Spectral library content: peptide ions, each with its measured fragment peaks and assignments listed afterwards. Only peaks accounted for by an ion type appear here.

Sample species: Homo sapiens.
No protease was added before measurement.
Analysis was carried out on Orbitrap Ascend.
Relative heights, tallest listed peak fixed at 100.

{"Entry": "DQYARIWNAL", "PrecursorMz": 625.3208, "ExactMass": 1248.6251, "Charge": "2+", "ions": [[132.1023, 13, "y1+"], [136.0756, 17, "imm Y"], [203.1397, 13, "y2+"], [226.0834, 9, "b2-H2O+"], [227.0670, 15, "b2-NH3+"], [244.0934, 31, "b2+"], [515.7468, 6, "b8-NH3++"], [524.2545, 8, "b8++"], [551.2628, 7, "b9-NH3++"], [559.7761, 14, "b9++"], [634.2949, 10, "b5+"], [719.3895, 10, "a6+"], [747.3823, 15, "b6+"], [772.4488, 9, "y6+"], [826.4617, 9, "y7-NH3+"], [843.4849, 30, "y7+"], [933.4562, 27, "b7+"], [989.5309, 10, "y8-NH3+"], [1006.5487, 100, "y8+"], [1047.5078, 29, "b8+"], [1118.5320, 11, "b9+"]]}
Estimated confidence: 0.99